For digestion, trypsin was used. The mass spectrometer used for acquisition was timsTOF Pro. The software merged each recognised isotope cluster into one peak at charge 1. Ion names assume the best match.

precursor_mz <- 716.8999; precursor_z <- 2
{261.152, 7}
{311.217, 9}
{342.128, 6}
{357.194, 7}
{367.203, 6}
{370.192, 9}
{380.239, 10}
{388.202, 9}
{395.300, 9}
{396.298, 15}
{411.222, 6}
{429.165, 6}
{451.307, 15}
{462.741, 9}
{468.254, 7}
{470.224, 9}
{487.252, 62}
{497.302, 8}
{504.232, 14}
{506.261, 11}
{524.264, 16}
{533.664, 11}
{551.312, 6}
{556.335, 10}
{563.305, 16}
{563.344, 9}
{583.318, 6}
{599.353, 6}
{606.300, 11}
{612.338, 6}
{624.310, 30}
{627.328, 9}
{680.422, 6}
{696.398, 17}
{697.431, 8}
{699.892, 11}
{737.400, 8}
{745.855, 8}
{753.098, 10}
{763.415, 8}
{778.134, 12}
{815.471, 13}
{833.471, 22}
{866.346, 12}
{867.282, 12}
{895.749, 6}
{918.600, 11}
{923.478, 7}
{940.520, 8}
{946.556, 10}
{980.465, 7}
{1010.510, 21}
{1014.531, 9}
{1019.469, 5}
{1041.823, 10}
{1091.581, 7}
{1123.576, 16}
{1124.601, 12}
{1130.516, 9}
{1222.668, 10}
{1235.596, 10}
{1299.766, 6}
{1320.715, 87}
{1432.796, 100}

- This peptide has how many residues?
  Residue count: 12.

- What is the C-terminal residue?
  Lysine [K].

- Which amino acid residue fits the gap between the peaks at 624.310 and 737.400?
  The match is leucine or isoleucine (L/I): gap 113.090, residue mass 113.084.

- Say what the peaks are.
  261.152 is y2; 487.252 is y4; 624.310 is y5; 737.400 is y6; 923.478 is y7; 1010.510 is y8; 1123.576 is y9; 1222.668 is y10; 696.398 is b6; 946.556 is b8; 470.224 is y4-NH3; 606.300 is y5-H2O; 1432.796 is precursor; 524.264 is internal SWIH

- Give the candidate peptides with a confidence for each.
  IPVLSWIHPENK
Estimated confidence: confident
Could also be: nothing close